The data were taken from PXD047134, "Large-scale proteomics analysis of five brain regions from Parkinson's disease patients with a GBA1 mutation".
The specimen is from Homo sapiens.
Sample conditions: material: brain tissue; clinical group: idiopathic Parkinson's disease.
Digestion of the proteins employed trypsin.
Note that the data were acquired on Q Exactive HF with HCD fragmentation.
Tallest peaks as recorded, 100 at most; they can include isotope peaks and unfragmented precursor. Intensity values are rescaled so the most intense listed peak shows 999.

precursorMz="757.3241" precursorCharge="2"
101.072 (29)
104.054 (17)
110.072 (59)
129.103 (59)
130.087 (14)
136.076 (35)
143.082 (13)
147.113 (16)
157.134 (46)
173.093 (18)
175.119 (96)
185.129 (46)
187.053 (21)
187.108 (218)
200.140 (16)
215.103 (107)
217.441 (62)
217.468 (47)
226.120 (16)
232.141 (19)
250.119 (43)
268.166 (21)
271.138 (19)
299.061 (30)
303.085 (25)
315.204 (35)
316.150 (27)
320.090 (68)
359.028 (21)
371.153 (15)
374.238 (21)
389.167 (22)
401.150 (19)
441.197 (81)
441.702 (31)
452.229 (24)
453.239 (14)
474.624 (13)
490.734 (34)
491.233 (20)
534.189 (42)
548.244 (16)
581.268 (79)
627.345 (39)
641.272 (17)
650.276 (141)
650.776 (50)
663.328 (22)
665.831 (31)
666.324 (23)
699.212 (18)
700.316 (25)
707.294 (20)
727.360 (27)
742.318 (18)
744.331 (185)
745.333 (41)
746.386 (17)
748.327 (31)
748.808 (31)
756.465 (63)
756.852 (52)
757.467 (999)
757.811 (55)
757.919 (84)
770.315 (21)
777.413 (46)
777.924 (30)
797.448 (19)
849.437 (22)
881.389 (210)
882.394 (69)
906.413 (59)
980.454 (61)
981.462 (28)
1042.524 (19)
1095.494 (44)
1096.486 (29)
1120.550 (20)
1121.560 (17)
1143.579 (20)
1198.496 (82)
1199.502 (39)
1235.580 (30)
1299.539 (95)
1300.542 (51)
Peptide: DVTCDVHYENYR, 99%
Mods: none; Formula: C64H92N18O23S; Source protein: Septin-5 (SEPTIN5, Q99719); Taxon: Homo sapiens; Measured neutral mass: 1512.634 Da; Residues the ladder does not order: D1-V2, N10-Y11
Assignments:
175.119 y1 +R
452.229 y3 +NY
581.268 y4 +E
744.331 y5 +Y
881.389 y6 +H
441.197 y6^2
980.454 y7 +V
490.734 y7^2
1095.494 y8 +D
548.244 y8^2
1198.496 y9 +C
1299.539 y10 +T
650.276 y10^2
215.103 b2 +DV
316.150 b3 +T
534.189 b5 +CD
770.315 b7 +VH
641.272 y10-18^2
401.150 b4-18
187.108 a2
742.318 a7
748.327 p-18^2
748.808 p-17^2
320.090 int TCD
110.072 imm. H
136.076 imm. Y
441.702 y6^2 M+1
491.233 y7^2 M+1
650.776 y10^2 M+1
745.333 y5 M+1
882.394 y6 M+1
981.462 y7 M+1
1199.502 y9 M+1
1300.542 y10 M+1